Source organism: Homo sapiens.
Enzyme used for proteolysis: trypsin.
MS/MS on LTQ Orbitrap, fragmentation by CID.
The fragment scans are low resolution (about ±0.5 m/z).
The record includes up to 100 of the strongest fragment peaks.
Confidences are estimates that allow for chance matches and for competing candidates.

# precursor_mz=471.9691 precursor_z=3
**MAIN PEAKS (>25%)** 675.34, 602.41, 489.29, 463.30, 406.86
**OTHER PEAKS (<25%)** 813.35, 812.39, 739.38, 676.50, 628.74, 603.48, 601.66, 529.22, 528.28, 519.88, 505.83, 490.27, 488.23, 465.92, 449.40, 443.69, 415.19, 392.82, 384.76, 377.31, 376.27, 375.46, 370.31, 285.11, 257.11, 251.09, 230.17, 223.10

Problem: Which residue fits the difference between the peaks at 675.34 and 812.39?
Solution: The match is histidine (H): gap 137.05, residue mass 137.06.

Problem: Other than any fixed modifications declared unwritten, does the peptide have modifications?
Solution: Yes. To report: a TMT 6/10/11-plex tag on the N-terminus and a TMT 6/10/11-plex tag on K8.

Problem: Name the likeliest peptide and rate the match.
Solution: [TMT6plex]-NAIFHLLK[TMT6plex]
Certainty: 99%
Competing matches: none

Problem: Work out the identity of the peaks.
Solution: y1+ (376.27), y2+ (489.29), y3+ (602.41), y4++ (370.31), b2+ (415.19), b3+ (528.28), b4+ (675.34), b5+ (812.39), b5++ (406.86), b6++ (463.30), b7++ (519.88), prec-H2O+++ (465.92), y1+ M+1 (377.31), y2+ M+1 (490.27), b3+ M+1 (529.22), y3+ M+1 (603.48), b4+ M+1 (676.50), b5+ M+1 (813.35)